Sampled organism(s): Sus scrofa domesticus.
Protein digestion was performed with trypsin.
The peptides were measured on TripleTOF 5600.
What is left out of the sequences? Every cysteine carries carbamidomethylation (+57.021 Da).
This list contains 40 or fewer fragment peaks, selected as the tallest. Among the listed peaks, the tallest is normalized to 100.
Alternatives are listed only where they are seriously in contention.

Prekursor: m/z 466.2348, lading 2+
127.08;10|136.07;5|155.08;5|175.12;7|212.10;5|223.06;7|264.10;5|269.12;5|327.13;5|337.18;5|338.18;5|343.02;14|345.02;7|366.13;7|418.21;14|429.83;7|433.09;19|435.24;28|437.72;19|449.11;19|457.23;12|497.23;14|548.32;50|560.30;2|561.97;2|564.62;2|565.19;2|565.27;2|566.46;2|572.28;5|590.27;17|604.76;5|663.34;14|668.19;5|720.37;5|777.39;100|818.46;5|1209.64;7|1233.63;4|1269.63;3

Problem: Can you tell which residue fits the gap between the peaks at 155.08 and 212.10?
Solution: The spacing comes out at 57.02. That corresponds to glycine (G), residue mass 57.02.

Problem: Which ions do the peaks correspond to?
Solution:
175.12: y1 +R
338.18: y2 +Y
435.24: y3 +P
548.32: y4 +L
663.34: y5 +D
720.37: y6 +G
777.39: y7 +G
437.72: y8++ +P
155.08: b2 +GP
212.10: b3 +G
269.12: b4 +G
497.23: b6 +DL
418.21: y3-NH3
457.23: prec-H2O++
327.13: int(PGGD)
136.07: imm. Y

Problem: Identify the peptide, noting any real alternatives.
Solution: GPGGDLPYR, probability 99%